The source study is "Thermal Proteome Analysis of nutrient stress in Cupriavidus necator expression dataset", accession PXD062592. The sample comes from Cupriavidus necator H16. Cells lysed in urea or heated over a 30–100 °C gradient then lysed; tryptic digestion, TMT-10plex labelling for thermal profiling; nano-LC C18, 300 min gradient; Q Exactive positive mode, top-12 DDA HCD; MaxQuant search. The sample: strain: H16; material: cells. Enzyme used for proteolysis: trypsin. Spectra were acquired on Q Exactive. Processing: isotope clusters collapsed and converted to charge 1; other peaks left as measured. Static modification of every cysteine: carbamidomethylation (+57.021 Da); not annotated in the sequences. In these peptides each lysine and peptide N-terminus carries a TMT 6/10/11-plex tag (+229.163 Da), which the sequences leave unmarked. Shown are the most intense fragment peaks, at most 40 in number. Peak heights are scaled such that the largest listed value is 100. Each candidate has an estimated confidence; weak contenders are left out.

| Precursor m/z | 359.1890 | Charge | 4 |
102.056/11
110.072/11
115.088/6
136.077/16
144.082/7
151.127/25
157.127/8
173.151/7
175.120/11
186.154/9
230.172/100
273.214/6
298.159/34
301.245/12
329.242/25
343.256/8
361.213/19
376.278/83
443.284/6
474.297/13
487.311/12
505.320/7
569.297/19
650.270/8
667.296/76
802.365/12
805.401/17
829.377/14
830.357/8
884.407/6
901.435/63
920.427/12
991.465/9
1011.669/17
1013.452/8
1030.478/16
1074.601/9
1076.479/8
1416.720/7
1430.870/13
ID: VNADYVEK plus a calcium ion in place of two protons (+37.947 Da), site not determined
Estimated confidence: 90%
Organism: Cupriavidus necator
Fragment matches: 102.056 (imm(E)) | 136.077 (imm(Y)) | 230.172 (tag ion) | 301.245 (a1) | 329.242 (b1) | 376.278 (y1) | 443.284 (b2) | 487.311 (y2-H2O) | 505.320 (y2) | 650.270 (b4-NH3) | 667.296 (b4) | 802.365 (a5) | 830.357 (b5) | 920.427 (y5) | 991.465 (y6)